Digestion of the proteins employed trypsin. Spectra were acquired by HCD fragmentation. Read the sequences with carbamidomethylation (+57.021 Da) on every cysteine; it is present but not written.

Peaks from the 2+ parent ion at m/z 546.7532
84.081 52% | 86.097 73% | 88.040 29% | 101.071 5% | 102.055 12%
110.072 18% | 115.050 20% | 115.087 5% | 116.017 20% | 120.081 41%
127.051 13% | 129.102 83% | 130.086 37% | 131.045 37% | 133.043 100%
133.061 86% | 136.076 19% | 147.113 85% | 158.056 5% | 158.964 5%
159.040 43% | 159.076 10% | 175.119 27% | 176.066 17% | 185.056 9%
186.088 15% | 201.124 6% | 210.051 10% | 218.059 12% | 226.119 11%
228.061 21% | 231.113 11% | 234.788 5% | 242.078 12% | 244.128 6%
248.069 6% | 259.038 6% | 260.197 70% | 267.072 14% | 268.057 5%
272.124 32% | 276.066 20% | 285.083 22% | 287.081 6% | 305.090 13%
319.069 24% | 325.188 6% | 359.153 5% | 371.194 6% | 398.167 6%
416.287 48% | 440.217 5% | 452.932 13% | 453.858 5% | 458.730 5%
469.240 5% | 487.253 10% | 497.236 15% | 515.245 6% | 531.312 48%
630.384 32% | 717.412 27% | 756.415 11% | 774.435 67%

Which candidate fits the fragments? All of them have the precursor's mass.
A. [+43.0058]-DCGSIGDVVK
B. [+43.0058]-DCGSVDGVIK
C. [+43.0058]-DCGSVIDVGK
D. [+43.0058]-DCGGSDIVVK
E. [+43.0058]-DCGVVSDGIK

The peptide is [+43.0058]-DCGSVDGVIK (B). Matched b and y ions stand at 6 for A, 9 for B, 7 for C, 5 for D and 6 for E.

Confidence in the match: 99%
Fragment matches: 147.11 (y1), 260.20 (y2), 416.29 (y4), 531.31 (y5), 630.38 (y6), 717.41 (y7), 774.44 (y8), 159.04 (b1), 319.07 (b2), 129.10 (y1-18), 130.09 (y1-17), 458.73 (y9-18^2), 131.05 (a1), 218.06 (CG internal), 226.12 (GSV-18 internal), 244.13 (GSV internal), 272.12 (VDG internal), 287.08 (CGS-18 internal), 305.09 (CGS internal), 359.15 (GSVD internal), 371.19 (VDGV internal), 84.08 (imm K-17), 86.10 (imm L/I), 88.04 (imm D), 133.04 (imm C(cam))